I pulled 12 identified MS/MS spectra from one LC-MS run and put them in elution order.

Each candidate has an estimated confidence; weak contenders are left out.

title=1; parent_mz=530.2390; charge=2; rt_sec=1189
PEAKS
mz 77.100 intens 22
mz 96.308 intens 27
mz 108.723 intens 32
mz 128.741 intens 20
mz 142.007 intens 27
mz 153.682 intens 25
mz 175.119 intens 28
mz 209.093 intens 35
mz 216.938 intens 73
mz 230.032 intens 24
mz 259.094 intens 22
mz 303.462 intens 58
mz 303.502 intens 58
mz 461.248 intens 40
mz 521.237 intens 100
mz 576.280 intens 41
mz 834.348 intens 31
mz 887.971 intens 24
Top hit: QPEEDTNAR
Est. probability: 0.99
Peak identities: parent-H2O 2+ 521.237; y5 576.280; y4 461.248; b2-NH3 209.093; y7 834.348; y1 175.119; EE internal 259.094

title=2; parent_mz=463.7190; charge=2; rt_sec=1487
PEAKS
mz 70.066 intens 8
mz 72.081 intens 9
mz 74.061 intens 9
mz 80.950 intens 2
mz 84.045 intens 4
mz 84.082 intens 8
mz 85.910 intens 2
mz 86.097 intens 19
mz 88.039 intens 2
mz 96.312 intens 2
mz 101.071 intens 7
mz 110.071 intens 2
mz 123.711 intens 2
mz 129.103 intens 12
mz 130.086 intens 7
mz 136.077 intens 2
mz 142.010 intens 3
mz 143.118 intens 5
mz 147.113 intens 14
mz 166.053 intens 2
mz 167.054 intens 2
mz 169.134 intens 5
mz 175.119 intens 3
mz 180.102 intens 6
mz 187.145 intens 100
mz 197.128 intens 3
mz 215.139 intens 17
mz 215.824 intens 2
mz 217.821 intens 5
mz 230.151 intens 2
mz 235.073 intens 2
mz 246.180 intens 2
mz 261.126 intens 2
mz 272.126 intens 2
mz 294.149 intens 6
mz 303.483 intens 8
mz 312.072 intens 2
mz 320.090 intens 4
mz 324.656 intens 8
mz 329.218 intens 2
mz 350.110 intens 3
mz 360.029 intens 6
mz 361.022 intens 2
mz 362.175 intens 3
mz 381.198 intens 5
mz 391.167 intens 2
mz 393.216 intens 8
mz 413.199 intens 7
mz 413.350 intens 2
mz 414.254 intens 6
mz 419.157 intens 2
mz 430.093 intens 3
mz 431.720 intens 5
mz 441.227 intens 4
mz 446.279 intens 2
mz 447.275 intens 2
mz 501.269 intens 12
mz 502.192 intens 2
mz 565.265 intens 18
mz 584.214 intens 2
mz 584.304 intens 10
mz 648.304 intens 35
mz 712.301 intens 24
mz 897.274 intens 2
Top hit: TLM[+15.9949]GDVM[+15.9949]K
Est. probability: 0.99
Peak identities: a2 187.145; y6-CH4SO 648.304; y6 712.301; imm. L/I 86.097; y5 565.265; b2 215.139; y1 147.113; y1-H2O 129.103; y5-CH4SO 501.269; imm. V 72.081; a1 74.061; imm. K-NH3 84.082; y3 393.216; y7 2+ 413.199; y1-NH3 130.086; y2 294.149; parent-CH4SO 2+ 431.720; y7-CH4SO 2+ 381.198; M[+15.9949]GD internal 320.090; b3 362.175; b2-H2O 197.128; M[+15.9949]GDV internal 419.157; GDV internal 272.126; y3-CH4SO 329.218; LM[+15.9949] internal 261.126; imm. D 88.039; y2-CH4SO 230.151

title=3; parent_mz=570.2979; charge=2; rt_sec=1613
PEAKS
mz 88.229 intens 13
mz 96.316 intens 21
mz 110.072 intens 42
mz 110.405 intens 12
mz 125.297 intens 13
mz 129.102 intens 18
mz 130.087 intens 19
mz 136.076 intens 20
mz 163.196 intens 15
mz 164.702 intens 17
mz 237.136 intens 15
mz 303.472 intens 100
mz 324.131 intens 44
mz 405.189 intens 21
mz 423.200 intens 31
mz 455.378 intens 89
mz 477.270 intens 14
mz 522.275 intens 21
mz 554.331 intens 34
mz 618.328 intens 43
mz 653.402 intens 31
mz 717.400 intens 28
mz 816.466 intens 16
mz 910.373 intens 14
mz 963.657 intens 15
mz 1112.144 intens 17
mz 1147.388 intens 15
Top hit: EGHVVPAVGM[+15.9949]K
Est. probability: 0.90
Peak identities: b3 324.131; y6 618.328; imm. H 110.072; y6-CH4SO 554.331; y7-CH4SO 653.402; b4 423.200; y7 717.400; b5 522.275; b4-H2O 405.189; y1-NH3 130.087; y1-H2O 129.102; y8 816.466; y9 2+ 477.270

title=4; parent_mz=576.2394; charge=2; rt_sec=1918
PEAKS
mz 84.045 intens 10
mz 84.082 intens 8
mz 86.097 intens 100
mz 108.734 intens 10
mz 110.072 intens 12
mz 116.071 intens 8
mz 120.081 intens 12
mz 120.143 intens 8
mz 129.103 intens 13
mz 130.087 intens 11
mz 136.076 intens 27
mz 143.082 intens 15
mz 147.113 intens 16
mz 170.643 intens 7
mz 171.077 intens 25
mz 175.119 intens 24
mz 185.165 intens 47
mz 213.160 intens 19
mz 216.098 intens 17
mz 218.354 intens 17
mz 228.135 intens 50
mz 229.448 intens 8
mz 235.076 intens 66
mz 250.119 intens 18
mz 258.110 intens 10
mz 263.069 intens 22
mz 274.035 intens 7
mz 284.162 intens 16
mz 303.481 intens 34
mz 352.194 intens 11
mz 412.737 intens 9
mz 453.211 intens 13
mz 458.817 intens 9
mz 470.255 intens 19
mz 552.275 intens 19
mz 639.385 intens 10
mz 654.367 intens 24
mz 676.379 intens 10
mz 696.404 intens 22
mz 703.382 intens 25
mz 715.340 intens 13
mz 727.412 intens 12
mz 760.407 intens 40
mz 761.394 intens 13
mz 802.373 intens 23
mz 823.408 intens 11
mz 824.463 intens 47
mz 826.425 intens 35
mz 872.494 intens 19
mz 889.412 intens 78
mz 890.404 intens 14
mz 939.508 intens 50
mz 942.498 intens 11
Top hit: TC[+58.0055]SSYVYDR
Est. probability: 0.90
Peak identities: y7 889.412; a2 235.076; imm. Y 136.076; y1 175.119; y6 802.373; b2 263.069; y4 552.275; y5 715.340; y3 453.211

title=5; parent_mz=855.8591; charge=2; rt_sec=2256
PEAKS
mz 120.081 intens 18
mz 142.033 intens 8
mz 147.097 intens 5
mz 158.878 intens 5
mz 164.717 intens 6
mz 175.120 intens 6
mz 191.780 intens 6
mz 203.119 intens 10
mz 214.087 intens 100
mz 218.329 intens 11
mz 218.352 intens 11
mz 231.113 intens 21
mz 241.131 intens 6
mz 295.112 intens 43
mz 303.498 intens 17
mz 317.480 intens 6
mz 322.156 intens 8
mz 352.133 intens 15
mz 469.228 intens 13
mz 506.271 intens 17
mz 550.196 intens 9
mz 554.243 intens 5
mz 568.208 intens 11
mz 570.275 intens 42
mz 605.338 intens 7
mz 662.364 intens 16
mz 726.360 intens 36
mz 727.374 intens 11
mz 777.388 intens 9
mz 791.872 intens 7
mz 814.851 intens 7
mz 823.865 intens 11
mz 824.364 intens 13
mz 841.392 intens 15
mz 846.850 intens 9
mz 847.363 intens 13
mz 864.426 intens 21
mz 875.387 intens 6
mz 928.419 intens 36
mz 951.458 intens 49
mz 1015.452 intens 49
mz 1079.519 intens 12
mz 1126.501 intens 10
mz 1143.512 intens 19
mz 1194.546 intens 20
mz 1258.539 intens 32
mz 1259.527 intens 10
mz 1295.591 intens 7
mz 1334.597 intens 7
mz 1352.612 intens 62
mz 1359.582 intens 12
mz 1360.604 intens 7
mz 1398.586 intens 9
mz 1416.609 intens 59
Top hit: FM[+15.9949]GTDQSSDGVTFM[+15.9949]R
Est. probability: 0.99
Peak identities: y13-CH4SO 1352.612; y13 1416.609; y9 1015.452; y9-CH4SO 951.458; b2 295.112; y4 570.275; y8 928.419; y6 726.360; y11 1258.539; y8-CH4SO 864.426; b2-CH4SO 231.113; y11-CH4SO 1194.546; y10 1143.512; imm. F 120.081; y4-CH4SO 506.271; y6-CH4SO 662.364; b3 352.133; y7 841.392; y3 469.228; y7-NH3 824.364; y10-CH4SO 1079.519; y12 1359.582; b5 568.208; parent-CH4SO 2+ 823.865; y7-CH4SO 777.388; b5-H2O 550.196; parent-H2O 2+ 846.850; y13-H2O 1398.586; y2 322.156; y5-CH4SO 605.338; y12-CH4SO 1295.591; y1 175.120

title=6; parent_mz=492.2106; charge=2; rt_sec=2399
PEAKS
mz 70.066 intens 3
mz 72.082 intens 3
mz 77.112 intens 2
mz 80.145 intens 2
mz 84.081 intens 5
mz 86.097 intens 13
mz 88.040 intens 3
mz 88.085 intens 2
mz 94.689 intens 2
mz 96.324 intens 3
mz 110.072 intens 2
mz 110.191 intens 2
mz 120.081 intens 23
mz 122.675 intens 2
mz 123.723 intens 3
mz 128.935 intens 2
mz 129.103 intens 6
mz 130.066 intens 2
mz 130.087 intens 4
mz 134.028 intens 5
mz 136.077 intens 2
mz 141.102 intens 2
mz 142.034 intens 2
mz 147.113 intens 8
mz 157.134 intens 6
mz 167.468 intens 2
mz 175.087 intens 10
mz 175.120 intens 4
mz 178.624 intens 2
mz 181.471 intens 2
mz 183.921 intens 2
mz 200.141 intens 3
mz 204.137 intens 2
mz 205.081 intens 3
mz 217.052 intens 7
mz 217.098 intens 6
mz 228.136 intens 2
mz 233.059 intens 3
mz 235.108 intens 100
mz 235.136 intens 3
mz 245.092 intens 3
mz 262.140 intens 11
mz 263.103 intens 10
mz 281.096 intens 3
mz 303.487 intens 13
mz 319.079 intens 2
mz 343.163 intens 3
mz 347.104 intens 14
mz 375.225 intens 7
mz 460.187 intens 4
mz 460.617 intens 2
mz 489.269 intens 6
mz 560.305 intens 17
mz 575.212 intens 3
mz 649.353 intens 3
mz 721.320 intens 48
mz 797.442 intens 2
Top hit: DFC[+58.0055]ANLDK
Est. probability: 0.90
Peak identities: a2 235.108; y6 721.320; imm. F 120.081; y5 560.305; C[+58.0055]AN internal 347.104; imm. L/I 86.097; y2 262.140; b2 263.103; y1 147.113; y3 375.225; y4 489.269; y1-H2O 129.103; imm. K-NH3 84.081; C[+58.0055]ANL internal 460.187; y1-NH3 130.087; a1 88.040; C[+58.0055]A internal 233.059; NLD internal 343.163; b2-H2O 245.092; NL-CO internal 200.141; NL internal 228.136

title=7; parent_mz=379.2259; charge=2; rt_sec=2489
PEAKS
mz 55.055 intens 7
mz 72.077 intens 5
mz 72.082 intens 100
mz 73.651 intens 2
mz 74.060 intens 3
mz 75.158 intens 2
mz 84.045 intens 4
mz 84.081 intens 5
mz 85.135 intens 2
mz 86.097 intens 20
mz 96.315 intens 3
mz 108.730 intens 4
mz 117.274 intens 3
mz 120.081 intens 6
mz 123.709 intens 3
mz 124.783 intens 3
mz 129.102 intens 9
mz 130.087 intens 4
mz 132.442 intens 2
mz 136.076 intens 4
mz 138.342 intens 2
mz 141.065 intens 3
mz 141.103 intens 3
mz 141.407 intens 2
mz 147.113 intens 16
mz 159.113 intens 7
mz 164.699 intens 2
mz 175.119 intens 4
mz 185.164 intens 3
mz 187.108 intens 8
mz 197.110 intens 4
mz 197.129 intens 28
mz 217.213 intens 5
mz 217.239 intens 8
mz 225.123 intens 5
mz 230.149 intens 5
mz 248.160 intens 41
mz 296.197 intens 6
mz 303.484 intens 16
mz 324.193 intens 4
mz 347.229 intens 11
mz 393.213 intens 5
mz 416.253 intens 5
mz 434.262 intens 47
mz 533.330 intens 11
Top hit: [-17.0265]-QLVSVTK
Est. probability: 0.99
Peak identities: imm. V 72.082; y4 434.262; y2 248.160; a2 197.129; imm. L/I 86.097; y1 147.113; y5 533.330; y3 347.229; y1-H2O 129.102; VS internal 187.108; VS-CO internal 159.113; a3 296.197; imm. K-NH3 84.081; b2 225.123; b4-H2O 393.213; y4-H2O 416.253; y2-H2O 230.149; a1 84.045; y1-NH3 130.087; b3 324.193; imm. T 74.060

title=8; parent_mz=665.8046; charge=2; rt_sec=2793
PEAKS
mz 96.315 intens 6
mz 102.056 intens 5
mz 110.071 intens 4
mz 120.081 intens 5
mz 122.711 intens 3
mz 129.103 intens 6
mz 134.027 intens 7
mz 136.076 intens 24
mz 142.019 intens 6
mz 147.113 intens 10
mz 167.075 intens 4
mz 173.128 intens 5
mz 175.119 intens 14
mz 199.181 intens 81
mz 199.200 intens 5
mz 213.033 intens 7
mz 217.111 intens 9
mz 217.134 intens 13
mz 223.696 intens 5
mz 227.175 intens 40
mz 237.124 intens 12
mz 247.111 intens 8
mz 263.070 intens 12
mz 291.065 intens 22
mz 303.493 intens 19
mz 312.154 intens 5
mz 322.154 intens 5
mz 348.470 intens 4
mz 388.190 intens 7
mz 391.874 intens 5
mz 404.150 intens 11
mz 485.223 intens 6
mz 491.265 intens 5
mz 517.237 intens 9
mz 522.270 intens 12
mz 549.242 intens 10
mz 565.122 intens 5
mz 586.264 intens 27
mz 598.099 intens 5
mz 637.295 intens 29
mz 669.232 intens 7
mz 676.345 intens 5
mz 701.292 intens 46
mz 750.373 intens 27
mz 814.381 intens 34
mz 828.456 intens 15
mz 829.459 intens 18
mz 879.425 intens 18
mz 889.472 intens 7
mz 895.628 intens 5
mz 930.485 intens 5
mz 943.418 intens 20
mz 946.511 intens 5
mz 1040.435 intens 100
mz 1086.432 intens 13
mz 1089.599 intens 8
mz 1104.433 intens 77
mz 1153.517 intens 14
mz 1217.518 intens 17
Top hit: ILC[+58.0055]EIDTYM[+15.9949]R
Est. probability: 0.90
Peak identities: y8-CH4SO 1040.435; a2 199.181; y8 1104.433; y5 701.292; b2 227.175; y6 814.381; y5-CH4SO 637.295; y4 586.264; y6-CH4SO 750.373; imm. Y 136.076; C[+58.0055]E internal 291.065; y7 943.418; y7-CH4SO 879.425; y9 1217.518; y1 175.119; y9-CH4SO 1153.517; y8-H2O 1086.432; y4-CH4SO 522.270; C[+58.0055]E-CO internal 263.070; LC[+58.0055]E internal 404.150; b4 517.237; b3 388.190; y3 485.223; y2 322.154; imm. E 102.056

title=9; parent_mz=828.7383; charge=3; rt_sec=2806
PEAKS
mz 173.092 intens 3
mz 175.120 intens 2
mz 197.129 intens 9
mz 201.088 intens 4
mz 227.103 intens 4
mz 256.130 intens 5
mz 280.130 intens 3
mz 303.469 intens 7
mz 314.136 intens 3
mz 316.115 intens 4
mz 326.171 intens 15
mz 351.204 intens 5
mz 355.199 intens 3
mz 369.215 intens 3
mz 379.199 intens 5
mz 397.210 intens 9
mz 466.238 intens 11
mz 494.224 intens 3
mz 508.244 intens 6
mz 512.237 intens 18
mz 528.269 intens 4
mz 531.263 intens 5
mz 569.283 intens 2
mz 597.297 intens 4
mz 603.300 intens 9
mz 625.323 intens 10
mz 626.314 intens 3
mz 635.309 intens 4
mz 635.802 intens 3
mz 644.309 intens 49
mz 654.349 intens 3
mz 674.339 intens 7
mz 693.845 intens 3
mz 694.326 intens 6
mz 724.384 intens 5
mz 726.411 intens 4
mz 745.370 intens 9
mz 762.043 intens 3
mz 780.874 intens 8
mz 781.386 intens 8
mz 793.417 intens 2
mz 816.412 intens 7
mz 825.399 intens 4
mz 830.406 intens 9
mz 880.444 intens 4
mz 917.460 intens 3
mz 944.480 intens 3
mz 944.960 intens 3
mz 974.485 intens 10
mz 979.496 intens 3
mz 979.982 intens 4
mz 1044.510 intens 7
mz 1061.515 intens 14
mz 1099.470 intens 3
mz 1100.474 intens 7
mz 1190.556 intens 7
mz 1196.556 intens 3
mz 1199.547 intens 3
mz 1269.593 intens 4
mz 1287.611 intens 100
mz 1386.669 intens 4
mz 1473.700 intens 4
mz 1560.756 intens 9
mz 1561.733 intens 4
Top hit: EAPVEADIVSSVPESGTAAAHGYAR
Est. probability: 0.99
Peak identities: y13 1287.611; y13 2+ 644.309; PVEAD internal 512.237; PVE internal 326.171; y11 1061.515; y4 466.238; PVEADI internal 625.323; y10 974.485; y17 2+ 830.406; PV internal 197.129; b4 397.210; y16 1560.756; y7 745.370; y5 603.300; y16 2+ 780.874; y8 816.412; y6 674.339; y21 2+ 1044.510; y12 1190.556; b5-H2O 508.244; b4-H2O 379.199; y11 2+ 531.263; b8 825.399; b2 201.088; y20 2+ 979.982; y13-H2O 1269.593; y14 1386.669; y13-H2O 2+ 635.309; PE internal 227.103; EAD internal 316.115; b6 597.297; y15 1473.700; a2 173.092; PES internal 314.136; y23 3+ 762.043; y14 2+ 693.845; y19 2+ 944.480; y9 917.460; b3-H2O 280.130; a4 369.215; y13-NH3 2+ 635.802; y1 175.120

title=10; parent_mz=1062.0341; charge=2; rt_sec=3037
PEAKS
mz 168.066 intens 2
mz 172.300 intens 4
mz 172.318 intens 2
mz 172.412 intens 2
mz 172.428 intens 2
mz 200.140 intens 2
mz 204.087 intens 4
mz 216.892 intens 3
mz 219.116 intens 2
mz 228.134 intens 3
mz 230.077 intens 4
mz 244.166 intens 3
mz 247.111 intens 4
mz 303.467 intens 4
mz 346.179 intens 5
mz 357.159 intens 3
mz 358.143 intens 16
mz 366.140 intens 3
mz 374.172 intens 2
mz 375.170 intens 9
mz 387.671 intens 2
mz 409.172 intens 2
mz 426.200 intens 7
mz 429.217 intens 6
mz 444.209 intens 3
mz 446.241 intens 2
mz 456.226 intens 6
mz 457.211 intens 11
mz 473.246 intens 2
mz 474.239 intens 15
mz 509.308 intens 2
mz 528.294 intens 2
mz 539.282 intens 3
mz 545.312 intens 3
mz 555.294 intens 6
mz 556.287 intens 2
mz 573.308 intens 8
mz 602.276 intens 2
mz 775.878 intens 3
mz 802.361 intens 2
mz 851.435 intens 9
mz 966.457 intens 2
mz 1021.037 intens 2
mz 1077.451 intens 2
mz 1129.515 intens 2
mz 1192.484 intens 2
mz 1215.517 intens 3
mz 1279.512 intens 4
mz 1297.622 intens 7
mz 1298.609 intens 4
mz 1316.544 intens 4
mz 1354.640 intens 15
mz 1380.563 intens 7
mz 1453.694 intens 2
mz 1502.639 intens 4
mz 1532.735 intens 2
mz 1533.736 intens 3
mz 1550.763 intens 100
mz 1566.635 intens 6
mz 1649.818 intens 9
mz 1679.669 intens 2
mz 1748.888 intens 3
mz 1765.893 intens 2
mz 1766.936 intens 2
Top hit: QVM[+15.9949]VVPVGPAYDQYAQSVR
Est. probability: 0.99
Peak identities: y14 1550.763; b3-NH3 358.143; b4 474.239; y12 1354.640; b4-NH3 457.211; b3 375.170; y7 851.435; y15 1649.818; b5 573.308; y11 1297.622; b4-H2O 456.226; b5-H2O 555.294; VM[+15.9949]V internal 346.179; VM[+15.9949] internal 247.111; y14-NH3 1533.736; y16 1748.888; b2 228.134; b3-H2O 357.159; y14 2+ 775.878; a5 545.312; y14-H2O 1532.735; y13 1453.694; y9 1129.515; y8 966.457; a2 200.140; b5-NH3 556.287; a4 446.241; b5-CH4SO 509.308; VM[+15.9949]-CO internal 219.116
Likely also present: DNLTLWTSDM[+15.9949]QAEGDGEPK (2+), giving b2 230.077; y2 244.166; b4 444.209; y6 602.276; y8 802.361; y10 1077.451; y11 1192.484; y12 1279.512; y13 1380.563; y14 1566.635

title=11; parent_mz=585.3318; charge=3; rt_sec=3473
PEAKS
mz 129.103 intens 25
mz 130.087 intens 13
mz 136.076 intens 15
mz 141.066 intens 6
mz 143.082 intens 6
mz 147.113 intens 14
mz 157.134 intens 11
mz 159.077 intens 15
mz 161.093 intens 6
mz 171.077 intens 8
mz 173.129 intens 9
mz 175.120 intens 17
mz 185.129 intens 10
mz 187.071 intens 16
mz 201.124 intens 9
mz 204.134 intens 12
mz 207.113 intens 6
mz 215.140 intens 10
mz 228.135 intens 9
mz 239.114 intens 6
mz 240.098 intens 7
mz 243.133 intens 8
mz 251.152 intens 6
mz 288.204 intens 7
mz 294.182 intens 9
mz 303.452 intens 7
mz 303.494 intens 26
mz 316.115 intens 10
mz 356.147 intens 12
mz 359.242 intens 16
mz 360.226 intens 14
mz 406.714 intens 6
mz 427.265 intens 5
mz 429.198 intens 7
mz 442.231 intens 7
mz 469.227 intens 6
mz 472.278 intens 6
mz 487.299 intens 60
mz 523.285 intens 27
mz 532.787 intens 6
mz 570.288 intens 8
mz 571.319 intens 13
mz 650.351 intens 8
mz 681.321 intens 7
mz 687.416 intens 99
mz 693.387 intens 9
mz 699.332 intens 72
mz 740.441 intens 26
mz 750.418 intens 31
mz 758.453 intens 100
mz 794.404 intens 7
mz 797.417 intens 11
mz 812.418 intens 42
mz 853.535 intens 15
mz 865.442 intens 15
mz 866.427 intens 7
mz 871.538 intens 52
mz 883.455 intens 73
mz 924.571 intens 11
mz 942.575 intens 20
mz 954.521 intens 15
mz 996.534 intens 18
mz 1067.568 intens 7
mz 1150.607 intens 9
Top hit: KNTPEEIALATVQALR
Est. probability: 0.99
Peak identities: y7 758.453; y6 687.416; b8 883.455; b6 699.332; y4 487.299; y8 871.538; b7 812.418; y7-H2O 740.441; y9 942.575; b9 996.534; y1 175.120; y3 359.242; y8-H2O 853.535; b8-H2O 865.442; PEE internal 356.147; IA-CO internal 157.134; y9-H2O 924.571; IA internal 185.129; EI-CO internal 215.140; TV-CO internal 173.129; b11-H2O 1150.607; VQ internal 228.135; TV internal 201.124; EI internal 243.133; b5 570.288; b10 1067.568; b6-H2O 681.321; b8-NH3 866.427; b8 2+ 442.231; y2 288.204; b7-H2O 794.404; b7 2+ 406.714; PEEI internal 469.227; y8-H2O 2+ 427.265

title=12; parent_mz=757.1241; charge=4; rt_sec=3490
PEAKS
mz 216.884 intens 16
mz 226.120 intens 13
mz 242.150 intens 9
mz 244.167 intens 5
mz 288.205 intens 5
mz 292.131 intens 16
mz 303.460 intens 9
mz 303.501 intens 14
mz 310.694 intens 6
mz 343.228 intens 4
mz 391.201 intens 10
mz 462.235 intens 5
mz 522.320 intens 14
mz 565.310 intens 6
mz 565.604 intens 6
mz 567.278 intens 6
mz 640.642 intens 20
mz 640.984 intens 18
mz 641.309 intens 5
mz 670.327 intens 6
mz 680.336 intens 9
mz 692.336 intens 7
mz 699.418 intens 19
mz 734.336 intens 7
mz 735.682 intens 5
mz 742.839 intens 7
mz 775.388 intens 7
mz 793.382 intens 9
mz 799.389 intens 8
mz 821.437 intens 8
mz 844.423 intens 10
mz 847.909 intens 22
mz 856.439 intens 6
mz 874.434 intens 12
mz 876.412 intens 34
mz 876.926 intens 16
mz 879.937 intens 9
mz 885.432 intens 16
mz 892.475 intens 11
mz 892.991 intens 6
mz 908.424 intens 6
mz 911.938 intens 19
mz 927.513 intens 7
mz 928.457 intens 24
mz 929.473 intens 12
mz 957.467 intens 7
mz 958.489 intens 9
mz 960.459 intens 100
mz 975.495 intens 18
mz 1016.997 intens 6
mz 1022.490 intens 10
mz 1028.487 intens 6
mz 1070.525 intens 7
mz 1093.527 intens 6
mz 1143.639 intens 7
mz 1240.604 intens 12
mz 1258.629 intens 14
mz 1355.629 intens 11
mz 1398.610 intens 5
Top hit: SGFVATETVTLPAGPLEDFAHSM[+15.9949]EPHLR
Est. probability: 0.99
Peak identities: y17 2+ 960.459; y15 2+ 876.412; y14 2+ 847.909; y17 3+ 640.642; y16 2+ 911.938; b10-H2O 975.495; y7 885.432; b3 292.131; y4 522.320; PAG internal 226.120; b9-H2O 874.434; y10 1240.604; y11 1355.629; y8 1022.490; y15-CH4SO 2+ 844.423; b4 391.201; y16-CH4SO 2+ 879.937; b8 793.382; y8-CH4SO 958.489; y7-CH4SO 821.437; y13 2+ 799.389; y12-NH3 2+ 734.336; y12 2+ 742.839; b7 692.336; y9 1093.527; y18 2+ 1016.997; y14 3+ 565.604; y2 288.205; b5 462.235

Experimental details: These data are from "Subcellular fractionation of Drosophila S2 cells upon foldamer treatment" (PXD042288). Species sampled: Drosophila melanogaster. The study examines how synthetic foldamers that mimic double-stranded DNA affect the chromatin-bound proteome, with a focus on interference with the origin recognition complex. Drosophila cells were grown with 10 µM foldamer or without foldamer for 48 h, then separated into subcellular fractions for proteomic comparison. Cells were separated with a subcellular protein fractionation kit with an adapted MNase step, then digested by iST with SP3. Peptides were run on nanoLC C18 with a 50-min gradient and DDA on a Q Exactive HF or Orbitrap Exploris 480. Recorded for this sample: material: cultured cells; medium: Schneider's Drosophila medium; time: 48 h. Proteins were cut into peptides with trypsin. These are HCD spectra acquired on Q Exactive HF.